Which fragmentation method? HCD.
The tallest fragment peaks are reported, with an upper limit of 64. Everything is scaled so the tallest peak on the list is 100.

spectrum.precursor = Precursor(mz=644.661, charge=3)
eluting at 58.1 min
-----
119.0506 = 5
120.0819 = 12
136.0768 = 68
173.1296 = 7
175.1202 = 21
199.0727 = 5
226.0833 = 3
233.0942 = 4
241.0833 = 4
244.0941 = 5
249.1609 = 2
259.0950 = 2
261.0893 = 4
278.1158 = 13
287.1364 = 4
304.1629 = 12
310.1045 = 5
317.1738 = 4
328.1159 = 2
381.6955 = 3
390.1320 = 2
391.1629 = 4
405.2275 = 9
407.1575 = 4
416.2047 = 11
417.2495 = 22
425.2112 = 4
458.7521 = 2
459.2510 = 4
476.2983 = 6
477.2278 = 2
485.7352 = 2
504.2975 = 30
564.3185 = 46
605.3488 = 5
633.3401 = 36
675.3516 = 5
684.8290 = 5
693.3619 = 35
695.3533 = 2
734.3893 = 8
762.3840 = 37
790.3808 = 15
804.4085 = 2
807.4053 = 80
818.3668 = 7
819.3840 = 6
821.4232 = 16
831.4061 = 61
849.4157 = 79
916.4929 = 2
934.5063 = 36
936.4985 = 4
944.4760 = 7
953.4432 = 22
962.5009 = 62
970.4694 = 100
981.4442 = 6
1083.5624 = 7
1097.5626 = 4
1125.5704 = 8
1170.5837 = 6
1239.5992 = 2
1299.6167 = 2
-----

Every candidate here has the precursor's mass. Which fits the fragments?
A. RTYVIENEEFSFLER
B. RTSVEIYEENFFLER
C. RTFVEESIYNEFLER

C fits best.

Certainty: 99%
Assignments: 175.1202 (y1) | 304.1629 (y2) | 417.2495 (y3) | 564.3185 (y4) | 693.3619 (y5) | 807.4053 (y6) | 970.4694 (y7) | 485.7352 (y7²⁺) | 1083.5624 (y8) | 1170.5837 (y9) | 405.2275 (b3) | 504.2975 (b4) | 633.3401 (b5) | 317.1738 (b5²⁺) | 762.3840 (b6) | 381.6955 (b6²⁺) | 849.4157 (b7) | 425.2112 (b7²⁺) | 962.5009 (b8) | 1125.5704 (b9) | 1239.5992 (b10) | 684.8290 (b11²⁺) | 287.1364 (y2-NH3) | 675.3516 (y5-H2O) | 790.3808 (y6-NH3) | 953.4432 (y7-NH3) | 477.2278 (y7-NH3²⁺) | 831.4061 (b7-H2O) | 416.2047 (b7-H2O²⁺) | 476.2983 (a4) | 605.3488 (a5) | 734.3893 (a6) | 821.4232 (a7) | 934.5063 (a8) | 226.0833 (int(NE-H2O)) | 241.0833 (int(EE-H2O)) | 244.0941 (int(NE)) | 259.0950 (int(EE)) | 278.1158 (int(YN)) | 391.1629 (int(NEF)) | 407.1575 (int(YNE)) | 120.0819 (immonium F) | 136.0768 (immonium Y)